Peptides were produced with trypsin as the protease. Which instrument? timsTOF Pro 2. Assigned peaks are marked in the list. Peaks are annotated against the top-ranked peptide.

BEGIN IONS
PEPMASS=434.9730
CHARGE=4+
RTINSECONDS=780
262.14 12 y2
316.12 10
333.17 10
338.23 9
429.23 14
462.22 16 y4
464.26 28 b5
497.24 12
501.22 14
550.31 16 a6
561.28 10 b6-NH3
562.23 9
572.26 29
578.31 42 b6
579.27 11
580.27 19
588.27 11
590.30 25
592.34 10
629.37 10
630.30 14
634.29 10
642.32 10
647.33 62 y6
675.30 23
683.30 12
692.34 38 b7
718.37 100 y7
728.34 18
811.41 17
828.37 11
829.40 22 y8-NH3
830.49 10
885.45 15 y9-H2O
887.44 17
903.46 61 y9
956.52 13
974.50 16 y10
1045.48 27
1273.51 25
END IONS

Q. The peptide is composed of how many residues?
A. The peptide has 18 residues.

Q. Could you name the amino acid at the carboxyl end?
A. Residue: lysine (K).

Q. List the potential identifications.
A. LGHGVNNAAGQAGKEADK - 0.99

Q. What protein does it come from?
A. Isoform 2 of Suprabasin (SBSN, Q6UWP8-2), residues 115 to 132.

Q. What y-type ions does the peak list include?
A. y2, y4, y6, y7, y9 and y10.

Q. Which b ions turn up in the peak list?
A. b5, b6 and b7.